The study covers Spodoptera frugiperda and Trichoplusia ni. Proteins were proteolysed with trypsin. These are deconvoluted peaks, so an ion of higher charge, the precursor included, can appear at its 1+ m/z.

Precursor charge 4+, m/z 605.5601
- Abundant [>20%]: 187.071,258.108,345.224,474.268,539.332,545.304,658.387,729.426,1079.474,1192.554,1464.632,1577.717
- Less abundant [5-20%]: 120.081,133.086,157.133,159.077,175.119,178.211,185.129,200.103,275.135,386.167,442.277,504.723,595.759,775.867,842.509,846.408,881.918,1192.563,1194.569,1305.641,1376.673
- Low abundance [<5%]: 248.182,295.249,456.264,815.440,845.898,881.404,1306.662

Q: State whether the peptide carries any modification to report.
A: No, nothing to report.

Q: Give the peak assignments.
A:
* 175.119 = y1
* 345.224 = y3
* 474.268 = y4
* 545.304 = y5
* 658.387 = y6
* 729.426 = y7
* 842.509 = y8
* 187.071 = b2
* 258.108 = b3
* 386.167 = b4
* 1464.632 = b14
* 1577.717 = b15
* 845.898 = b16++
* 159.077 = a2
* 157.133 = internal AL-CO
* 185.129 = internal AL
* 200.103 = internal AQ
* 120.081 = imm. F

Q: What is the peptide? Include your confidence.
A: DAAQPATDAHHMFALLALAEIGR
Confidence in the match: 0.99
Alternative assignments: none

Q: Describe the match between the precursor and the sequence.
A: Theoretical m/z 605.5601; mass error 0.0 ppm.

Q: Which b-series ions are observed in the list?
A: b2, b3, b4, b14, b15 and b16.